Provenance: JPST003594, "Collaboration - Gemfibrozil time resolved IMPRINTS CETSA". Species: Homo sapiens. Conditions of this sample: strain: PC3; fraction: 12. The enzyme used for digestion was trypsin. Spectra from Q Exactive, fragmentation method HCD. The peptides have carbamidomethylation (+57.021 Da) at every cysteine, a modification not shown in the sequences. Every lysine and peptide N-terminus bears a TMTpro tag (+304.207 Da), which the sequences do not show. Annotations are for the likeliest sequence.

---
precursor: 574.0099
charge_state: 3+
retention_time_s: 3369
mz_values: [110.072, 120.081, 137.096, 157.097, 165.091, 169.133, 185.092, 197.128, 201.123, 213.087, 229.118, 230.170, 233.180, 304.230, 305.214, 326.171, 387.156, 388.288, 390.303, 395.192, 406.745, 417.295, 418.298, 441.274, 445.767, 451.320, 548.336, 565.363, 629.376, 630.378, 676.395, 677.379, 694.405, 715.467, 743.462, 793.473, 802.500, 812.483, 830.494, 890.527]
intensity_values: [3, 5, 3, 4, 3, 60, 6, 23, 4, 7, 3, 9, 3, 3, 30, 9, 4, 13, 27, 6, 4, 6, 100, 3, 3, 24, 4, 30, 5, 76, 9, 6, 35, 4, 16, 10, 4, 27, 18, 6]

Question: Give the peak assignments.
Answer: internal-SP-CO (157.097), internal-PV-CO (169.133), internal-SP (185.092), internal-PV (197.128), internal-LS (201.123), internal-PD (213.087), internal-DL (229.118), whole tag (305.214), internal-PDL (326.171), a1 (390.303), b1 (418.298), y5++ (445.767), y1 (451.320), y2-NH3 (548.336), y2 (565.363), b3 (630.378), y3-H2O (676.395), y3-NH3 (677.379), y3 (694.405), a4 (715.467), b4 (743.462), y4 (793.473), a5 (802.500), b5-H2O (812.483), b5 (830.494), y5 (890.527)

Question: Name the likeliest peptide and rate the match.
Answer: LPDLSPVENK
Certainty: 99%

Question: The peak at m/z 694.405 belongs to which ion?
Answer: That's y3 at m/z 694.405, in other words the last 3 residues (ENK), charge 1+.

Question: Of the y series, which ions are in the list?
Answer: y1, y2, y3, y4 and y5.

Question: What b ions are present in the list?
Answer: b1, b3, b4 and b5.